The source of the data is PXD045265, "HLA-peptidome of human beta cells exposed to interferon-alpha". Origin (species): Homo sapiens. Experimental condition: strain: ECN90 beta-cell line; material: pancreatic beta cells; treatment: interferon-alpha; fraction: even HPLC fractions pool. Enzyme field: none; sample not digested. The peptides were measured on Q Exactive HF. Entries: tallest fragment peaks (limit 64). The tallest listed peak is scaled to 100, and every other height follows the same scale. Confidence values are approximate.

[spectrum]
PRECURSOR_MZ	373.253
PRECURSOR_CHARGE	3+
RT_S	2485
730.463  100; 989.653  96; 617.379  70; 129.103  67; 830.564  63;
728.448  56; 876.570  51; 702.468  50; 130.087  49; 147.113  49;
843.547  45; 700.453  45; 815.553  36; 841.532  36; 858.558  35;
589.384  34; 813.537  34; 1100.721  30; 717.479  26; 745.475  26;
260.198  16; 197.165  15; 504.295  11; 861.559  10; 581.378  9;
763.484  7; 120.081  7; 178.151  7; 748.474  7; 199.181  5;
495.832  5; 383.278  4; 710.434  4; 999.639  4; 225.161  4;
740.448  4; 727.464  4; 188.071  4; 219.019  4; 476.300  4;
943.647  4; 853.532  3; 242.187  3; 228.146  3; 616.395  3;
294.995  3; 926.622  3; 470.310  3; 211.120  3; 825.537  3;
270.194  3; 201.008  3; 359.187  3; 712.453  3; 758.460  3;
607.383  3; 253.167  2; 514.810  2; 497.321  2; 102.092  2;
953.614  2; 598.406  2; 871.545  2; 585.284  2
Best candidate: KIIRSFLLK
Match probability: 0.99
PTMs: none
Calculated mass: 1116.7383 Da
Explained intensity: 52%
From protein: Patatin-like phospholipase domain-containing protein 2 (PNPLA2, Q96AD5)
Location: 92-100
Species: Homo sapiens
Neutral mass: 1116.737 Da
Residues the ladder does not order: none
Explained peaks: immonium F (120.081); y(1)-18 (129.103); y(1)-17 (130.087); y(1) (147.113); b(2)-17 (225.161); b(2) (242.187); y(2) (260.198); internal IIR (383.278); internal IIRS (470.310); internal IRSF (504.295); b(5)-17 (581.378); b(5) (598.406); y(5) (607.383); a(6) (717.479); b(6)-18 (727.464); b(6)-17 (728.448); b(6) (745.475); y(6) (763.484); a(7) (830.564); b(7)-17 (841.532); b(7) (858.558); y(7) (876.570); y(8) (989.653)